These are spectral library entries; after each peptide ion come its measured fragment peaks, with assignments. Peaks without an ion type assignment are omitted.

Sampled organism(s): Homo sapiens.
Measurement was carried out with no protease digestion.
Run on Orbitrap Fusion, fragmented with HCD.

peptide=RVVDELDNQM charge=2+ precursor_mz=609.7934
(86.096 91) [immonium L/I] (102.055 20) [immonium E] (150.058 26) [y1] (260.107 16) [y2-18]
(470.272 63) [b4] (535.268 78) [b9(2+)] (599.316 82) [b5] (601.282 82) [precursor-17(2+)]
(712.399 70) [b6] (827.426 100) [b7] (941.468 56) [b8] (1069.527 35) [b9]
Confidence in the match: 99%

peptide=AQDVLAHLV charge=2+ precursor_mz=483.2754
(84.044 4) [immonium Q-17] (86.096 100) [immonium L/I] (110.071 39) [immonium H] (183.076 13) [b2-17]
(200.103 25) [b2] (315.130 9) [b3] (322.188 22) [internal LAH] (328.187 3) [internal DVL]
(368.229 9) [y3] (414.199 4) [b4] (439.266 6) [y4] (447.756 3) [y8(2+)]
(552.351 11) [y5] (651.418 7) [y6] (748.435 52) [y7-18] (766.445 34) [y7]
(877.476 4) [y8-17]
Confidence in the match: 99%

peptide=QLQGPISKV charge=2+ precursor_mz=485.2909
(84.044 30) [immonium Q-17] (84.081 31) [immonium K-17] (86.096 49) [immonium L/I] (101.071 34) [a1]
(118.086 19) [y1] (127.086 8) [internal GP-28] (155.081 11) [internal GP] (173.128 17) [internal IS-28]
(198.124 6) [internal SK-18] (201.123 6) [internal IS] (214.155 25) [a2] (216.134 35) [internal SK]
(224.139 14) [b2-18] (225.123 12) [b2-17] (242.150 13) [b2] (246.181 14) [y2]
(333.213 30) [y3] (352.198 9) [b3-18] (353.182 22) [b3-17] (409.220 10) [b4-18]
(410.204 8) [b4-17] (476.285 100) [precursor-18(2+)] (507.256 5) [b5-17] (543.351 14) [y5]
(600.372 41) [y6] (619.357 9) [b6-18] (620.345 8) [b6-17] (706.389 7) [b7-18]
(710.418 7) [y7-18] (711.404 15) [y7-17] (728.430 16) [y7]
Confidence in the match: 99%